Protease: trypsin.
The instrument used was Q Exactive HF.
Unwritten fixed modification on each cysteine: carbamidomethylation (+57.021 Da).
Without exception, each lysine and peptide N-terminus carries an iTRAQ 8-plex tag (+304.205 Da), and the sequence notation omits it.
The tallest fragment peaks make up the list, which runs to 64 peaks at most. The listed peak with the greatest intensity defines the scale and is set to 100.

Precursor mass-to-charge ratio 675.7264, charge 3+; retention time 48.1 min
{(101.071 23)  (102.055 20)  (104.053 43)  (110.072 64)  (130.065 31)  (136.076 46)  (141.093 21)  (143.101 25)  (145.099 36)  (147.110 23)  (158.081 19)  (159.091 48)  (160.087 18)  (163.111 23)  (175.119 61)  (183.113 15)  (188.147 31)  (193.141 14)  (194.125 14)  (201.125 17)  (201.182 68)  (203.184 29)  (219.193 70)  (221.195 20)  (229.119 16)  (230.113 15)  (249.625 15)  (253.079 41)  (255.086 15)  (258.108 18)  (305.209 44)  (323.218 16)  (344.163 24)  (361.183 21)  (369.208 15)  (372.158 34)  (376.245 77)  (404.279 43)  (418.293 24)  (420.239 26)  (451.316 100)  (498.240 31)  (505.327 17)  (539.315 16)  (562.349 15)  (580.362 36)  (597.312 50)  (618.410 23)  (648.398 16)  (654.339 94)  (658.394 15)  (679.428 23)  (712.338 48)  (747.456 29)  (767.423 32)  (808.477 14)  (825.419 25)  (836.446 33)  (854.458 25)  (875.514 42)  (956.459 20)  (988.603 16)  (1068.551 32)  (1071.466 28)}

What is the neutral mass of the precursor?
(m/z − 1.00728) × 3 = 2024.157 Da.

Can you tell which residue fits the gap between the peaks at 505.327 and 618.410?
The difference is 113.083, which corresponds to leucine or isoleucine (L/I), residue mass 113.084.

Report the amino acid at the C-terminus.
K, lysine.

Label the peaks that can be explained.
451.316 [y1 +K], 580.362 [y2 +E], 679.428 [y3 +V], 808.477 [y4 +E], 404.279 [b1 +V], 505.327 [b2 +T], 618.410 [b3 +I], 747.456 [b4 +E], 875.514 [b5 +Q], 988.603 [b6 +L], 562.349 [y2-18], 101.071 [immonium Q], 102.055 [immonium E]

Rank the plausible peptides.
VTIEQLTQEVEK (prob. 99%)

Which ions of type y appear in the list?
y1, y2, y3 and y4.

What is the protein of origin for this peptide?
Putative GRIP and coiled-coil domain-containing protein 2 (C7M84_011958, A0A423SZY4), residues 871 to 882.

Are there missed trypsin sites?
No missed sites.

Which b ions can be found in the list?
b1, b2, b3, b4, b5 and b6.